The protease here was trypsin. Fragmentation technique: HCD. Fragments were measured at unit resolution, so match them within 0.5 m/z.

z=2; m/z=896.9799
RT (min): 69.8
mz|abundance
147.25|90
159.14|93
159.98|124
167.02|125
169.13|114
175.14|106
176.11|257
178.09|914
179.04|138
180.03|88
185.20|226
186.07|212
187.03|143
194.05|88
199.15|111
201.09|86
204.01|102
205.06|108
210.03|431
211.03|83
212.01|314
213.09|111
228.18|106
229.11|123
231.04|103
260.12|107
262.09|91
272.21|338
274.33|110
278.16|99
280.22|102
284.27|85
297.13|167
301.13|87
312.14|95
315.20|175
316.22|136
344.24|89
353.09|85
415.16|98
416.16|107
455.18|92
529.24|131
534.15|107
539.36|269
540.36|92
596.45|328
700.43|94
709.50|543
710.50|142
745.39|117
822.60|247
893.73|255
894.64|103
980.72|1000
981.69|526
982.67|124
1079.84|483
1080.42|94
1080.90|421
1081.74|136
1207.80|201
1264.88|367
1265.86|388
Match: IDDGQGQVSAILGPGLPR
Estimated confidence: near certain, 99%
PTMs: none
Calculated monoisotopic mass: 1791.9479 Da
Explained intensity: 42%
Bond coverage: 13 of 17
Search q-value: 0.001
Neutral mass: 1791.945 Da
Order not shown by the fragments: I1-D2, G4-Q5, P14-L16
Peak identities:
980.72 → y10
709.50 → y7
981.69 → y10 M+1
1079.84 → y11
1264.88 → y13
272.21 → y2
596.45 → y6
539.36 → y5
893.73 → y9
822.60 → y8
1207.80 → y12
710.50 → y7 M+1
529.24 → b5
229.11 → b2
175.14 → y1
894.64 → y9 M+1
540.36 → y5 M+1
344.24 → b3